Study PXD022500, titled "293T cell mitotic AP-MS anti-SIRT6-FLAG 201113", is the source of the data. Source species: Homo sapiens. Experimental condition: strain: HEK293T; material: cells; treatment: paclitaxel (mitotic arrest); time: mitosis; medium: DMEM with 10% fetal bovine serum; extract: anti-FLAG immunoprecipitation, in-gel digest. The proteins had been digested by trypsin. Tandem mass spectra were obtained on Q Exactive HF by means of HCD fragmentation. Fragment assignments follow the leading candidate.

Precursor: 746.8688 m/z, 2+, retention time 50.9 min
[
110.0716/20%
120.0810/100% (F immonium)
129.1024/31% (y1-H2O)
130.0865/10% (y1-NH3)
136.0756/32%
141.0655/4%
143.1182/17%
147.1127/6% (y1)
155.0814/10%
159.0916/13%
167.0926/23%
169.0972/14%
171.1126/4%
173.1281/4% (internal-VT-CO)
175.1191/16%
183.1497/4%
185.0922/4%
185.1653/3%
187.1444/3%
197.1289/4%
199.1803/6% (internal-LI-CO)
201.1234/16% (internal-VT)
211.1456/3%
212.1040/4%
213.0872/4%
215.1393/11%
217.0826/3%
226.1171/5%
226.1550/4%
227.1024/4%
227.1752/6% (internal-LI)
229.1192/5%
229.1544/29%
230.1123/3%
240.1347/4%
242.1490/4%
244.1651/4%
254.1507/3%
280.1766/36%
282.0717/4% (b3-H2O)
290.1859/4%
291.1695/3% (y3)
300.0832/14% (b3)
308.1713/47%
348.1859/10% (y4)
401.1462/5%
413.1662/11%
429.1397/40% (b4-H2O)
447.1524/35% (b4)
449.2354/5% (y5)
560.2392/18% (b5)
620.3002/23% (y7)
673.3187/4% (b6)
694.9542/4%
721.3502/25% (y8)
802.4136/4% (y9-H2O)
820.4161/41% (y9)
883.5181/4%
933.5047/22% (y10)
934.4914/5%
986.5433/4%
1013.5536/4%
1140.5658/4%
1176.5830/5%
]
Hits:
1. DN[Ammonia-loss]SFLIVTGNTGSGK, favoured